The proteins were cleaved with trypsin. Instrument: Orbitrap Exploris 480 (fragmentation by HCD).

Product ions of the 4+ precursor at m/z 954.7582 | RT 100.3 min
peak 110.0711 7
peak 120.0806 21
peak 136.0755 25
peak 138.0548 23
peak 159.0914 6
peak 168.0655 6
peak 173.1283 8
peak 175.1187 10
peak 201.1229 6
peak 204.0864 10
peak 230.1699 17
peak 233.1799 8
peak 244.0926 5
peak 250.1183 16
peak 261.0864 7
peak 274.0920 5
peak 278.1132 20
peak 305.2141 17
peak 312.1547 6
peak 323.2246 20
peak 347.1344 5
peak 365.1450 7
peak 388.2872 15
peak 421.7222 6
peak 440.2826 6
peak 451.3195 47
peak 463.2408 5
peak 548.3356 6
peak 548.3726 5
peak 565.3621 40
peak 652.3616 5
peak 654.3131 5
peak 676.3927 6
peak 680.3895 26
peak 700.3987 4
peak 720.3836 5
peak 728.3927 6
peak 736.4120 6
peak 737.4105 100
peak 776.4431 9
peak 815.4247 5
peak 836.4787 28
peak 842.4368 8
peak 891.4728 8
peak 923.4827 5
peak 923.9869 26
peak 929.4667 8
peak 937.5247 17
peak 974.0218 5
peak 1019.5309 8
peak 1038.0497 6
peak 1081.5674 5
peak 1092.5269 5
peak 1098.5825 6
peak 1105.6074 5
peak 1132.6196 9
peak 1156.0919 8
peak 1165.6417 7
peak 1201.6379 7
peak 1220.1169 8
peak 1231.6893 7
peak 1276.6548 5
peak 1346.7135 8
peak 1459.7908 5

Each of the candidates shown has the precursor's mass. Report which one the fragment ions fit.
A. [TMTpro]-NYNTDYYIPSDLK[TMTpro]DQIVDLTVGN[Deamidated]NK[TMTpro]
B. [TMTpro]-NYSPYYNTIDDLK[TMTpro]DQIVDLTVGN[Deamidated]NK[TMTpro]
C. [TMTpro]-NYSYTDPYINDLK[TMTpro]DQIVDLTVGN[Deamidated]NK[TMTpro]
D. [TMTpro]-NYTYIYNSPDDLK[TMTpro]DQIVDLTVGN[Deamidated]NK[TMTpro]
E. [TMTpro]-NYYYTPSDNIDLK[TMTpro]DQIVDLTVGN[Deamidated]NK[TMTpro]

Pick B, [TMTpro]-NYSPYYNTIDDLK[TMTpro]DQIVDLTVGN[Deamidated]NK[TMTpro].

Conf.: 95%
Annotated peaks: y4+ (737.4105) | y1+ (451.3195) | y2+ (565.3621) | y5+ (836.4787) | y3+ (680.3895) | immonium Y (136.0755) | int. YN (278.1132) | y6+ (937.5247) | intact tag (305.2141) | int. YN-CO (250.1183) | int. DDLK[TMTpro] (776.4431) | b15++ (1220.1169) | b5+ (929.4667) | b14++ (1156.0919) | int. TV-CO (173.1283) | y8+ (1165.6417) | int. TV (201.1229) | y2-NH3+ (548.3356) | b13++ (1098.5825) | int. K[TMTpro]DQ (676.3927) | y4-NH3+ (720.3836) | b6+ (1092.5269) | b16++ (1276.6548) | int. DQ (244.0926)